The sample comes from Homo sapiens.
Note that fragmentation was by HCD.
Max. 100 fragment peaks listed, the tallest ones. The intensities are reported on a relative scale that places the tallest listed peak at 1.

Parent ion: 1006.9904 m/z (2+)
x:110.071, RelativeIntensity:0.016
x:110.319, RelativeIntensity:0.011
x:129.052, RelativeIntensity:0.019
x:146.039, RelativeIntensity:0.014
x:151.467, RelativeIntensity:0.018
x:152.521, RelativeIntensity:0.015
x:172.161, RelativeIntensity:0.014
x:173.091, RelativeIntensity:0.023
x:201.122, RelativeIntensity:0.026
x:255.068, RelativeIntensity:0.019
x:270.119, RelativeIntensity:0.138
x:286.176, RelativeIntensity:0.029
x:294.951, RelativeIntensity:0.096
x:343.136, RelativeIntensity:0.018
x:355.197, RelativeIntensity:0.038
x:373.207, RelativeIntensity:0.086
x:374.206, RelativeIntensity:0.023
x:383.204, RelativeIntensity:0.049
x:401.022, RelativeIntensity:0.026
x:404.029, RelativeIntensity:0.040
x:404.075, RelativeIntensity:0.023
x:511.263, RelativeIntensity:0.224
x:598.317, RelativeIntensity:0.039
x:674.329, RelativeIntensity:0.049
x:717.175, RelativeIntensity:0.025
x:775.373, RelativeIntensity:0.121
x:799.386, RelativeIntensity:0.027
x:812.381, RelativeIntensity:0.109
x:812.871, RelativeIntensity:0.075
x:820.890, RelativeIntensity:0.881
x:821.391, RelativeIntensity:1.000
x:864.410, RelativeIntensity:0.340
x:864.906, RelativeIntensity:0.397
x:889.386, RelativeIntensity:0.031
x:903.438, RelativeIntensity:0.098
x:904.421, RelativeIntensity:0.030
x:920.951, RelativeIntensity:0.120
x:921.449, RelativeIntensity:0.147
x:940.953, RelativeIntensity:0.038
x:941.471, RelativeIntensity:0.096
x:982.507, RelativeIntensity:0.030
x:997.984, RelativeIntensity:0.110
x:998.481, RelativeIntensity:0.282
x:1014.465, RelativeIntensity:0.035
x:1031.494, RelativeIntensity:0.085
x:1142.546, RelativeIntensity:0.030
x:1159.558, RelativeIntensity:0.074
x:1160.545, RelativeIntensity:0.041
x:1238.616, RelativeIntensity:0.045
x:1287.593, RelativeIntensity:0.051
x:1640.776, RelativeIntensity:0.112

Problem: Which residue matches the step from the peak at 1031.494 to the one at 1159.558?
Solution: Subtraction gives 128.064, which matches the residue mass of glutamine (Q) (128.059).

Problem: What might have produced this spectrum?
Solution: TALSPQQQQQQTYGAIHN
Confidence: 0.99
Alternative assignments: none

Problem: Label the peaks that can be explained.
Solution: 821.391 (y14 2+ M+1) | 820.890 (y14 2+) | 864.906 (y15 2+ M+1) | 864.410 (y15 2+) | 998.481 (precursor-NH3 2+) | 511.263 (y5) | 921.449 (y16 2+ M+1) | 270.119 (y2) | 775.373 (y7) | 920.951 (y16 2+) | 1640.776 (y14) | 997.984 (precursor-H2O 2+) | 812.381 (y14-NH3 2+) | 903.438 (y8) | 373.207 (b4) | 1031.494 (y9) | 1159.558 (y10) | 1287.593 (y11) | 674.329 (y6) | 383.204 (y3) | 1238.616 (b11) | 598.317 (b6) | 355.197 (b4-H2O) | 940.953 (b17 2+) | 1014.465 (y9-NH3) | 982.507 (b9) | 286.176 (b3) | 201.122 (LS internal) | 173.091 (b2) | 110.071 (immonium H)

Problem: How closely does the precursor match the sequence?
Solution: Theory gives m/z 1006.9929; the error is then -2.4 ppm.

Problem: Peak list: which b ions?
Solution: b2, b3, b4, b6, b9, b11 and b17.

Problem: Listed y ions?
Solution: y2, y3, y5, y6, y7, y8, y9, y10, y11, y14, y15 and y16.

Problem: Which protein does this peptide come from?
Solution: Mechanosensitive cation channel TMEM63A (TMEM63A, O94886), residues 765 to 782.